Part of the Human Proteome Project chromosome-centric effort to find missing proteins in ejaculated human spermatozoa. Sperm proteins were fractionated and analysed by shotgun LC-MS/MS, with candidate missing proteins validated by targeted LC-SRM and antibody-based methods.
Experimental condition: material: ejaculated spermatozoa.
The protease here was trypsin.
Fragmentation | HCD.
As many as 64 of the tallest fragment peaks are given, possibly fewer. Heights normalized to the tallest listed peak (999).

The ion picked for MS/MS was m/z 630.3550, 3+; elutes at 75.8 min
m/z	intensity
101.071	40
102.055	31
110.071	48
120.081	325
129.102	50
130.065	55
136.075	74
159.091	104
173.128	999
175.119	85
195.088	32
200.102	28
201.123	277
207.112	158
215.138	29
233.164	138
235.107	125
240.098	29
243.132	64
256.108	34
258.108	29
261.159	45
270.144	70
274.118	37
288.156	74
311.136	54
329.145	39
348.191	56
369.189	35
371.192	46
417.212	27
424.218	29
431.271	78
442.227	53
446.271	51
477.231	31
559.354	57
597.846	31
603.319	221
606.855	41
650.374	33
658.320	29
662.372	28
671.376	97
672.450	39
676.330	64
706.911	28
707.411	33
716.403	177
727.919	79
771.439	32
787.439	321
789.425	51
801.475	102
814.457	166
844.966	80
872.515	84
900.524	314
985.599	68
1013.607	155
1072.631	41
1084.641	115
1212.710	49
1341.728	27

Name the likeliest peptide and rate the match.
SLSFLEQAIIALGDQKR (firm)

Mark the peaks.
175.119  y1
431.271  y3
603.319  y5
716.403  y6
787.439  y7
900.524  y8
1013.607  y9
1084.641  y10
1212.710  y11
606.855  y11^2
671.376  y12^2
727.919  y13^2
844.966  y15^2
201.123  b2
288.156  b3
597.846  y11-18^2
662.372  y12-18^2
270.144  b3-18
417.212  b4-18
173.128  a2
200.102  int QA
207.112  int SF-28
215.138  int LE-28
233.164  int FL-28
235.107  int SF
240.098  int EQ-18
243.132  int LE
258.108  int EQ
261.159  int FL
311.136  int EQA-18
329.145  int EQA
348.191  int LSF
371.192  int LEQ
442.227  int LEQA
477.231  int SFLE
101.071  imm. Q
102.055  imm. E
120.081  imm. F

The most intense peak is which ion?
m/z 173.128, ion a2, the first 2 residues (SL), charge 1+, minus CO.

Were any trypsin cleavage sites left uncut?
1: after K16.

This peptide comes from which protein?
Kinesin-like protein KIF9 (KIF9, Q9HAQ2), residues 271 to 287.